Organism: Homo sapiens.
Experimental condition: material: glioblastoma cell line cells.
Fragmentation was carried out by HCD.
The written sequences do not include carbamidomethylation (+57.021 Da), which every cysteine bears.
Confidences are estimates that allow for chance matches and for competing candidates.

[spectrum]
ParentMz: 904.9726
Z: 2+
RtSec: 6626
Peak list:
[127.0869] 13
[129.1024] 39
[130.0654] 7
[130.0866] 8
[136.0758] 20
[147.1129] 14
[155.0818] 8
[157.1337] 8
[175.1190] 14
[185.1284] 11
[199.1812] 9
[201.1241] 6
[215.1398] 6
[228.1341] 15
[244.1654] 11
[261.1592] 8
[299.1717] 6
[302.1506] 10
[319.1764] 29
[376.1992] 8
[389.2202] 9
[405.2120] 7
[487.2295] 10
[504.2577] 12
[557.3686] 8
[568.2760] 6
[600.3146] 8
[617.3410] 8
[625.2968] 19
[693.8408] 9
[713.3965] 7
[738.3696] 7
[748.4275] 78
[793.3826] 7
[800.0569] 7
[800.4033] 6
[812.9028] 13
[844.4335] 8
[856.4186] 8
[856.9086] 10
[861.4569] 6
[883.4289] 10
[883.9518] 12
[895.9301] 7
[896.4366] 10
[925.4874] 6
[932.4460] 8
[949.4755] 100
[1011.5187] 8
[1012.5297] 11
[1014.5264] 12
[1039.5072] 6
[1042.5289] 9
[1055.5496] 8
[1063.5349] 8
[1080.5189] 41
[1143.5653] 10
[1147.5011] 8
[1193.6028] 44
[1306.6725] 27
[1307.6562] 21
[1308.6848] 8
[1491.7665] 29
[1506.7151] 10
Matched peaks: y1 at 147.1129, y2 at 261.1592, y4 at 405.2120, y5 at 568.2760, y6 at 625.2968, y7 at 738.3696, y9 at 949.4755, y10 at 1080.5189, y11 at 1193.6028, y12 at 1306.6725, y14 at 1491.7665, y1-H2O at 129.1024, y1-NH3 at 130.0866, y9-NH3 at 932.4460, int GQI at 299.1717, immonium Y at 136.0758
Potential peptides:
* (+42.01)-FKGQILMPNIGYGSNK [98%]
Modified residues: acetylation on the N-terminus
Elemental formula: C82H129N21O23S
Calculated mass: 1807.9291 Da
Explained intensity: 42%
Bond coverage: 11 of 15